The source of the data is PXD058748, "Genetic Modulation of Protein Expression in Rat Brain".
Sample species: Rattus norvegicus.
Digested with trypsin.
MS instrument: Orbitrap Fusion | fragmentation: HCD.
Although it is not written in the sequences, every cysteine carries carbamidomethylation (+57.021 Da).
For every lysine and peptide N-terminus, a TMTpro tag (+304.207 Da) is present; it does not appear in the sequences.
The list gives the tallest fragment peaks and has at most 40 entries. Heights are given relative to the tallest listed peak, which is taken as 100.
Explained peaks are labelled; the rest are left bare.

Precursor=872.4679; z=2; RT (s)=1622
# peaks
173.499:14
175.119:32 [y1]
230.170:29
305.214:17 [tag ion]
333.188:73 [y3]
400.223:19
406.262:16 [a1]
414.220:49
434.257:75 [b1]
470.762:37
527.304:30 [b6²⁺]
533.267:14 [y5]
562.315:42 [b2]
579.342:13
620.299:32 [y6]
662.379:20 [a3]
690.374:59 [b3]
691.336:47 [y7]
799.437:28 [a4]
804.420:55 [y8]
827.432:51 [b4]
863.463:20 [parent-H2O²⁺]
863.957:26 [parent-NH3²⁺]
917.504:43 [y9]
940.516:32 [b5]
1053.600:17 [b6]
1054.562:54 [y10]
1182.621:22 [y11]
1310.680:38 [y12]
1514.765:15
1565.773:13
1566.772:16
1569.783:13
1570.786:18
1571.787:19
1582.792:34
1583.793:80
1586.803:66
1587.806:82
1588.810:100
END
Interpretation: EQQHLLASAETGR
Reliability: very high
Other candidates: -
Modifications: only the fixed ones
Theoretical neutral mass: 1742.9236 Da
Precursor mass error: -1.3 ppm
Intensity explained: 58%
Cleavages seen: 10 of 12
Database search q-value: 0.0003
Source protein: Spectrin beta chain, non-erythrocytic 2 (Sptbn2, Q9QWN8)
Protein's organism: Rattus norvegicus
Observed mass: 1742.921 Da
Order not fixed by the main ion series: A9-E10, T11-G12